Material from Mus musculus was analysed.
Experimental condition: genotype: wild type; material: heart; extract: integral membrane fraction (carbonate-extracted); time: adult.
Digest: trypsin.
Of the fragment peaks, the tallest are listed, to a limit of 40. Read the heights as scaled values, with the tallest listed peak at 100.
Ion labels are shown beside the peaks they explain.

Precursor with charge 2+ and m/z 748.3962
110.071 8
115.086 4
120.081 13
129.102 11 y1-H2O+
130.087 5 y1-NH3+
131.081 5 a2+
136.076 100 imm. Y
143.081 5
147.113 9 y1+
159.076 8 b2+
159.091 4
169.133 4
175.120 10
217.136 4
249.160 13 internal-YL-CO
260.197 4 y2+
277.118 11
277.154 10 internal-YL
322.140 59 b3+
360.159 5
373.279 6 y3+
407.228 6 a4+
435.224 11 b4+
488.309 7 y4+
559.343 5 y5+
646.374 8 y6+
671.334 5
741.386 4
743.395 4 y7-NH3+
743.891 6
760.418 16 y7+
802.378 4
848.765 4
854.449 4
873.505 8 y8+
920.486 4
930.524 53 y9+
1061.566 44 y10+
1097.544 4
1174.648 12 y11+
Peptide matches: {"SAYLMGLNSADLLK": "almost certain"}
Modified residues: none | Molecular formula: C66H110N16O21S | Calculated mass: 1494.7752 Da | Precursor error: +1.8 ppm | Bond coverage: 12 of 13 | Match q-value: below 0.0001 | Residues the ladder does not order: S1-A2